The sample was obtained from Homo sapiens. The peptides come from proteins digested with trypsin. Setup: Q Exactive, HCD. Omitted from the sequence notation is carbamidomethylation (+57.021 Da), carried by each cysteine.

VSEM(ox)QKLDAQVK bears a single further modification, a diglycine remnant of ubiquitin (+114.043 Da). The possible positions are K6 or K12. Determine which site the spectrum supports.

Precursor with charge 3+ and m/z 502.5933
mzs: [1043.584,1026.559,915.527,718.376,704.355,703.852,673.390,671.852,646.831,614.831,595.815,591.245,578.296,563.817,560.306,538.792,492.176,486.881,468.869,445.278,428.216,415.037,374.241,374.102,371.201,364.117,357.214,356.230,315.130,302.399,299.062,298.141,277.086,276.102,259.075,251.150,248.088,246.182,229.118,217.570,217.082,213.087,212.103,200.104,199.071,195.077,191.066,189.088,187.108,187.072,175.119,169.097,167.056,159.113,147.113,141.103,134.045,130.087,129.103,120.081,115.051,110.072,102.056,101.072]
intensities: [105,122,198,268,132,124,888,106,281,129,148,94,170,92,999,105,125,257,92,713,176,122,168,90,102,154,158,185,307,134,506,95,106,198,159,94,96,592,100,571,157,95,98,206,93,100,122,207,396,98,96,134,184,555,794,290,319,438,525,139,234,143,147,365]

Modified at K6: VSEM(ox)QK(gg)LDAQVK. The site that agrees with y1 at 147.113, y5 at 560.306 and y6 at 673.390 is K6 and not K12.

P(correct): 99%
Fragment matches: 101.072 = Q immonium, 102.056 = E immonium, 129.103 = y1-H2O, 130.087 = y1-NH3, 147.113 = y1, 159.113 = a2, 169.097 = b2-H2O, 187.072 = internal DA, 187.108 = b2, 189.088 = internal SE-CO, 199.071 = internal SE-H2O, 200.104 = internal AQ, 217.082 = internal SE, 229.118 = internal LD, 246.182 = y2, 259.075 = internal EM(ox)-H2O, 276.102 = internal M(ox)Q, 277.086 = internal EM(ox), 298.141 = b3-H2O, 315.130 = internal DAQ, 356.230 = y3-H2O, 357.214 = y3-NH3, 364.117 = internal SEM(ox), 374.241 = y3, 428.216 = internal LDAQ, 445.278 = y4, 492.176 = internal SEM(ox)Q, 560.306 = y5, 563.817 = y9-CH4SO++, 591.245 = b5, 595.815 = y9++, 671.852 = y11-CH4SO++, 673.390 = y6, 703.852 = y11++, 704.355 = y11++ M+1, 915.527 = y7, 1026.559 = y8-NH3, 1043.584 = y8